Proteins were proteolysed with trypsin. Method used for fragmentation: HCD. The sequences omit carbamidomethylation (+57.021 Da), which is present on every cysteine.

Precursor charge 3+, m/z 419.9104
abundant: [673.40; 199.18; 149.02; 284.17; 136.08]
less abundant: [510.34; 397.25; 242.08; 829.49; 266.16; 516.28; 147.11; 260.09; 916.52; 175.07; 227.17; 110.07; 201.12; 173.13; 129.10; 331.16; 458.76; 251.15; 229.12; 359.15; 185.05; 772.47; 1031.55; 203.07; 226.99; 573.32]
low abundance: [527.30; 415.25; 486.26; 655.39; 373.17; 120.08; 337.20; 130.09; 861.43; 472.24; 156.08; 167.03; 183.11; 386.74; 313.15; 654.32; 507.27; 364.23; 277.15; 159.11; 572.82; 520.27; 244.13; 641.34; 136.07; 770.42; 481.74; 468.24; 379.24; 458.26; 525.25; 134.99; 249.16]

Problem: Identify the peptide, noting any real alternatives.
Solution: LLN(deam)SGVYLIHK (confidence 99%)

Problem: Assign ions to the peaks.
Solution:
- y1, 147.11
- y2, 284.17
- y3, 397.25
- y4, 510.34
- y5, 673.40
- y5++, 337.20
- y6, 772.47
- y6++, 386.74
- y7, 829.49
- y7++, 415.25
- y8, 916.52
- y8++, 458.76
- y9, 1031.55
- y9++, 516.28
- y10++, 572.82
- b2, 227.17
- b5, 486.26
- y1-H2O, 129.10
- y1-NH3, 130.09
- y2-H2O, 266.16
- y3-H2O, 379.24
- y9-H2O++, 507.27
- b5-H2O, 468.24
- a2, 199.18
- a5, 458.26
- int(N(deam)S-CO), 175.07
- int(N(deam)S-H2O), 185.05
- int(LN(deam)-CO), 201.12
- int(N(deam)S), 203.07
- int(LN(deam)), 229.12
- int(N(deam)SG-H2O), 242.08
- int(SGV), 244.13
- int(YL-CO), 249.16
- int(IH), 251.15
- int(N(deam)SG), 260.09
- int(YL), 277.15
- int(N(deam)SGV), 359.15
- int(LIH), 364.23
- int(LN(deam)SG), 373.17
- int(YLIH), 527.30
- Imm-H, 110.07
- Imm-Y, 136.08